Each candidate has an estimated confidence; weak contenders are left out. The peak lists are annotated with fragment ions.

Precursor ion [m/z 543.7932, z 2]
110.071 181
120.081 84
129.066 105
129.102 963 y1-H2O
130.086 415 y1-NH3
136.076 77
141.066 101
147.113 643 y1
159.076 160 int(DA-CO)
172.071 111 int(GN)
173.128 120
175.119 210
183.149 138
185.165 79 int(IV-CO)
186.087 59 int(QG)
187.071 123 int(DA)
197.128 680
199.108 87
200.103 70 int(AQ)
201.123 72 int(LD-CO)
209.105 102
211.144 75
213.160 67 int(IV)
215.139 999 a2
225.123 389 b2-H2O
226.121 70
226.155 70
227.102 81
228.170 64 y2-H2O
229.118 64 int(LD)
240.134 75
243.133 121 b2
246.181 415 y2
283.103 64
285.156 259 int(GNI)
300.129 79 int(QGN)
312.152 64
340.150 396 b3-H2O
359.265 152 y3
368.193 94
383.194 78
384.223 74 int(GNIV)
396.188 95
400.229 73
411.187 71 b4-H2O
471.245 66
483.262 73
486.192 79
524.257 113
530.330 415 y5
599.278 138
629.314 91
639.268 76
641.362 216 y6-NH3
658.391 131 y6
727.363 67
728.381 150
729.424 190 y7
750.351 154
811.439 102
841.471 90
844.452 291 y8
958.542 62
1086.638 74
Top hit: ELDAQGNIVK [very high]
Chemical formula: C46H79N13O17
Precursor mass error: +0.1 ppm
Bonds covered: 7 of 9
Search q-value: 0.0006
Precursor neutral mass: 1085.572 Da

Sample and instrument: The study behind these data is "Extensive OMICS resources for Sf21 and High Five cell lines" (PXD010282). Species in the dataset: Spodoptera frugiperda and Trichoplusia ni. Sample details: strain: Sf21; material: cells; extract: tryptic peptides, high pH reversed-phase prefractionated; method: MaxQuant Andromeda peak list, HCD FTMS. Protein cleavage by trypsin. Fragments with a clear isotope pattern were recalculated as singly charged ions.